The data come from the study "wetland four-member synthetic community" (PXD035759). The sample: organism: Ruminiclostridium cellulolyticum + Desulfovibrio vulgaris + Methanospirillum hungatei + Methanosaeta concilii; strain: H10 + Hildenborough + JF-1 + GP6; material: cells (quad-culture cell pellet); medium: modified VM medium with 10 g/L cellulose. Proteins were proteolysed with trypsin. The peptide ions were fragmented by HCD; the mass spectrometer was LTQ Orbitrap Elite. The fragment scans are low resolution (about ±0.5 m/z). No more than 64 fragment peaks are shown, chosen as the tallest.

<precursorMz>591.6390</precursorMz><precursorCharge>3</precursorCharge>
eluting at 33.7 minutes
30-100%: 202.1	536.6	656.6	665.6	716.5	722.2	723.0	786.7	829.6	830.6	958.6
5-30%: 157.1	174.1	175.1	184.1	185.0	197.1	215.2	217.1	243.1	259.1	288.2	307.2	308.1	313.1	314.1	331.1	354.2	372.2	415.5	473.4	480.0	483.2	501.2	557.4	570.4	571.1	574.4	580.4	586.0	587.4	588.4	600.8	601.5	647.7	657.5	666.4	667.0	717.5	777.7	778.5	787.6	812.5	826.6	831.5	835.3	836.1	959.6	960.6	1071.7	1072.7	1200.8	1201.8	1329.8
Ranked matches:
#1 NSEIEEIELENGKLR [confident, 99%]
PTMs: none | Molecular formula: C74H125N21O29 | Error: -0.0 ppm | Explained intensity: 59% | Cleavages seen: 11 of 14 | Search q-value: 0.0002 | Protein match: Pirin domain protein (Ccel_2756, B8I7I9) | Neutral mass: 1771.895 Da | Stretches of unproven order: N1-S2, G12-K13, L14-R15
Fragment annotation: a2 174.1, b2-18 184.1, b2-17 185.0, b2 202.1, y2 288.2, b3-18 313.1, b3 331.1, y7(2+) 415.5, y4 473.4, y8(2+) 480.0, y9(2+) 536.6, y5-17 570.4, precursor-18(3+) 586.0, y5 587.4, y10(2+) 600.8, y11-18(2+) 656.6, y11(2+) 665.6, y6 716.5, y6 M+1 717.5, y12(2+) 722.2, y13(2+) 786.7, y7-17 812.5, y7 829.6, y8 958.6, y8 M+1 959.6, y9 1071.7, y9 M+1 1072.7, y10 1200.8, y11 1329.8